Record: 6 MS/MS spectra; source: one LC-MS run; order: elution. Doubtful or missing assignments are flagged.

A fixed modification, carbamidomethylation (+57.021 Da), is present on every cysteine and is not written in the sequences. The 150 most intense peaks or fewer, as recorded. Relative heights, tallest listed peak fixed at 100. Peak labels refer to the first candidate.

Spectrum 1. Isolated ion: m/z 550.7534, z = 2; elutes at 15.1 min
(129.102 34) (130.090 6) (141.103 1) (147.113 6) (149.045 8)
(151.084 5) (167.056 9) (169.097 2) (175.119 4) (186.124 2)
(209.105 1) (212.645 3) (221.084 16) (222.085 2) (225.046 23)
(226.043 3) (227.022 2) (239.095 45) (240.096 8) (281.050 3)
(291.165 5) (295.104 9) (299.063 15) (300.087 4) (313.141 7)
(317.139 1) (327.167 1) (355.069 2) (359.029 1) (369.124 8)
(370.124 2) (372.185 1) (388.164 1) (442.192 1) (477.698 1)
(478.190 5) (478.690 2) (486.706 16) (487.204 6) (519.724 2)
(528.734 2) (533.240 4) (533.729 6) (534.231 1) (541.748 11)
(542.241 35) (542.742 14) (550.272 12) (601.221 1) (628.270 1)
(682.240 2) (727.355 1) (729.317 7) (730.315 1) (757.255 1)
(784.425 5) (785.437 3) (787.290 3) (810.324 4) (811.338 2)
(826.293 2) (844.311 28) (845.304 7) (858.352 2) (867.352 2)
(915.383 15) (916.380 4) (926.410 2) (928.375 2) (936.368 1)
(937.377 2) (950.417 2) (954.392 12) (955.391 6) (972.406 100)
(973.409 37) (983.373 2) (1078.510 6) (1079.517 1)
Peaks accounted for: -
Top hit: no confident match
Measured neutral mass: 1099.492 Da

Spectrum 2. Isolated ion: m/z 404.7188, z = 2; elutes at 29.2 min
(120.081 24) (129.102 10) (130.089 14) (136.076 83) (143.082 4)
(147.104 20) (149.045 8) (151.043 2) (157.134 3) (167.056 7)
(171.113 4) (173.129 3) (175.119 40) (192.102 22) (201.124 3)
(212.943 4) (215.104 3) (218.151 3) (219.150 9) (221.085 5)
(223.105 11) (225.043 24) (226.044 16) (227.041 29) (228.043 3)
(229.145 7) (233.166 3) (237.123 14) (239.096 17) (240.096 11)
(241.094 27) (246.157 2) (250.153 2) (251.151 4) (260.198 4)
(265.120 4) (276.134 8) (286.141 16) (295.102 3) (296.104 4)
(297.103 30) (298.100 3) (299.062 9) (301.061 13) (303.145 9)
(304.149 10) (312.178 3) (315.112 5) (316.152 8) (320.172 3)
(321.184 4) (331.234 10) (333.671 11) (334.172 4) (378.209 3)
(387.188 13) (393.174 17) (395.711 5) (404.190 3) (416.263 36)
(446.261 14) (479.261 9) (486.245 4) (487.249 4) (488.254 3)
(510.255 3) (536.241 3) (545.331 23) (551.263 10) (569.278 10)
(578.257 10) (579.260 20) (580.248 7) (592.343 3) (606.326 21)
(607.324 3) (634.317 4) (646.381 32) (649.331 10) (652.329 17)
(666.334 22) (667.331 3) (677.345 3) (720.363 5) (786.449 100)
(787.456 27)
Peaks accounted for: -
Top hit: none found
Measured neutral mass: 807.423 Da

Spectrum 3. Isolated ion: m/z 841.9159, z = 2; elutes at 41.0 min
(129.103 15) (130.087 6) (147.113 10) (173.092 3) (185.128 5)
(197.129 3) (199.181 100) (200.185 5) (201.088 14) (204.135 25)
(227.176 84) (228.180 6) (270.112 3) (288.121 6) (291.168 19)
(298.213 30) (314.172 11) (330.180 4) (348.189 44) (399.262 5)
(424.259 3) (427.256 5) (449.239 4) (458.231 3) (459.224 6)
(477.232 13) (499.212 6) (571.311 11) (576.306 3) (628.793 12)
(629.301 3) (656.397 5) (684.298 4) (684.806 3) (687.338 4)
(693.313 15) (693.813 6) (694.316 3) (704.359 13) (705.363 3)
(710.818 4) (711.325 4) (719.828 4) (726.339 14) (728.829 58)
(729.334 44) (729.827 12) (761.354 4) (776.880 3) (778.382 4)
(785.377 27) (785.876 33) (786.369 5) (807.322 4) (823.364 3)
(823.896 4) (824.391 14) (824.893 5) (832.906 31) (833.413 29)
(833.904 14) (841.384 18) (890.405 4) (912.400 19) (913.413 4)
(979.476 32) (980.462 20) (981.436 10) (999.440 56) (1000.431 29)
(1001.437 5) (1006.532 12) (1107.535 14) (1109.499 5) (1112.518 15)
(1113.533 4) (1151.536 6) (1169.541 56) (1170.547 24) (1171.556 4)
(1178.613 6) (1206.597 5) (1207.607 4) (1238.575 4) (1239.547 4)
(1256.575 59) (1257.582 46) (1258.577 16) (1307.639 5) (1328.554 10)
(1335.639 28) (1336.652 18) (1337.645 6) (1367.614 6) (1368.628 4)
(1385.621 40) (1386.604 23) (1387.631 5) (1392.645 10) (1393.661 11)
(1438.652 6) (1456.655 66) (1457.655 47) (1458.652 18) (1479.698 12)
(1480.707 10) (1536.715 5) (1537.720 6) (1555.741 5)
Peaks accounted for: -
Top hit: unknown
Measured neutral mass: 1681.817 Da

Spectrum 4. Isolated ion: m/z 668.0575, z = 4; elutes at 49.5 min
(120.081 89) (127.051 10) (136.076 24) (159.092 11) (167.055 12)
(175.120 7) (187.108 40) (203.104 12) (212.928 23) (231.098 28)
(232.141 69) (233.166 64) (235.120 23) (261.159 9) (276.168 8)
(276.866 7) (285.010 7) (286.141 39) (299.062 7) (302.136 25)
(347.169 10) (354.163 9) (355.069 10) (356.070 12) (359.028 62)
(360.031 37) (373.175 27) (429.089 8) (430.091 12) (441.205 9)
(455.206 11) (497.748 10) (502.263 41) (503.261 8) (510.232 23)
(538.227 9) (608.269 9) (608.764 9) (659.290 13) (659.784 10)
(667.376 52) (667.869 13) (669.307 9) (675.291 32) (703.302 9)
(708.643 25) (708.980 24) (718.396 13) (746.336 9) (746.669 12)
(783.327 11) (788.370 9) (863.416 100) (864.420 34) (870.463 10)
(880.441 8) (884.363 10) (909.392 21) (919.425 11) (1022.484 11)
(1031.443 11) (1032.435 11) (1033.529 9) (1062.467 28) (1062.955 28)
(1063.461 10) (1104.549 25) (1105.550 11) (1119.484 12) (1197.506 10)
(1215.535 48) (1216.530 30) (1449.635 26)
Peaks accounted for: -
Top hit: no peptide assigned
Measured neutral mass: 2668.201 Da

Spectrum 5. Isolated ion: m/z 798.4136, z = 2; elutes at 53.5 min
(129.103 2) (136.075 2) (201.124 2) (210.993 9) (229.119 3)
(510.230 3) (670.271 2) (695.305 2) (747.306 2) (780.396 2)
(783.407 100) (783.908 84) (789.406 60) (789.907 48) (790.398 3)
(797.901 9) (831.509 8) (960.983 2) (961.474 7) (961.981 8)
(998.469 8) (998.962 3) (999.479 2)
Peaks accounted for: -
Top hit: no peptide assigned
Measured neutral mass: 1594.813 Da

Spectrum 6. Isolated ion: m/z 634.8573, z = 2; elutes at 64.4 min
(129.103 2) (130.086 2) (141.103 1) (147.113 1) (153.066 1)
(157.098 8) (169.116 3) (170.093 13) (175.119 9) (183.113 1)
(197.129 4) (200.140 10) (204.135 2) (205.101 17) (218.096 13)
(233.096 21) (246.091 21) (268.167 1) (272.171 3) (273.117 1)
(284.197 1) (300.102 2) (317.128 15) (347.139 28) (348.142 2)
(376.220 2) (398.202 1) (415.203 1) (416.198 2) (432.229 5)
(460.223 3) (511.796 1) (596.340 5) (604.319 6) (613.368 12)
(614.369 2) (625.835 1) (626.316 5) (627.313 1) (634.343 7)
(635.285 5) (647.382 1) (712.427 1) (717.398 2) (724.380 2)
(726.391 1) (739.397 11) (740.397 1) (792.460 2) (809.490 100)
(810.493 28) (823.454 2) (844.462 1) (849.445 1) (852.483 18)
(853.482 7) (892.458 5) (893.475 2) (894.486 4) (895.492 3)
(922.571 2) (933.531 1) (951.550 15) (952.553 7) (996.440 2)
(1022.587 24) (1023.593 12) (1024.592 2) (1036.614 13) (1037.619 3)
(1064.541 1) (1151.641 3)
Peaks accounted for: -
Top hit: not identified
Measured neutral mass: 1267.700 Da

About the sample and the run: The origin of the sample is Brucella abortus. Sample conditions: strain: 104-M; material: cells. The proteins were cleaved with trypsin. Source instrument: Q Exactive.